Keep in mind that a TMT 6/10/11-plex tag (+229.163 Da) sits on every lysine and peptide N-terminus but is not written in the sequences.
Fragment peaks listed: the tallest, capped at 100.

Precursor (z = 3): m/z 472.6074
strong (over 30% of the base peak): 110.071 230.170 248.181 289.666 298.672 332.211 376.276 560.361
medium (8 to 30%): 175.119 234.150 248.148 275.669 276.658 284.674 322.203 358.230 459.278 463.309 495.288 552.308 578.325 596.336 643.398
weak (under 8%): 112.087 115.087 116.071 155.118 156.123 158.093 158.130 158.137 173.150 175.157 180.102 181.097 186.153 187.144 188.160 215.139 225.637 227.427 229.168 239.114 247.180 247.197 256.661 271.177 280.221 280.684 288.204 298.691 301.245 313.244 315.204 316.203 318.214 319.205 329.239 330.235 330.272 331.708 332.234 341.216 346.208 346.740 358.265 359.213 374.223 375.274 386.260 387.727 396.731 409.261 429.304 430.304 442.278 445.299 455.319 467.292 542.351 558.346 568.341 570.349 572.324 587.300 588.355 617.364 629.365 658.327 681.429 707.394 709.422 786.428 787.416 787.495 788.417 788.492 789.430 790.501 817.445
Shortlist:
#1 QHTIM[+15.9949]PSK [very strong]
Monoisotopic mass: 1414.8008 Da; Precursor error: -0.3 ppm; Matched intensity: 56%; Bond coverage: 7 of 7; Taxon: Homo sapiens; Precursor neutral mass: 1414.800 Da
Fragment ions:
110.071 → imm(H)
187.144 → int. TI-CO
215.139 → int. TI
230.170 → cleaved tag
239.114 → int. HT
248.148 → b2^2
280.684 → y3^2
289.666 → b3-H2O^2
298.672 → b3^2
330.235 → a1
346.208 → b4-H2O^2
358.230 → b1
358.265 → y1-H2O
376.276 → y1
445.299 → y2-H2O
463.309 → y2
467.292 → a2
495.288 → b2
542.351 → y3-H2O
560.361 → y3
568.341 → a3
578.325 → b3-H2O
596.336 → b3
643.398 → y4-CH4SO
681.429 → a4
707.394 → y4
709.422 → b4

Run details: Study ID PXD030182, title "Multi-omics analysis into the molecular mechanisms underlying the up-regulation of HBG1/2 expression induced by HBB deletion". Sample source (organism): Homo sapiens. The sample: strain: HUDEP2; material: cells; mixed conditions: wild type and HBB knockout. Cleaved with trypsin. Acquisition details: instrument LTQ Orbitrap, fragmentation HCD.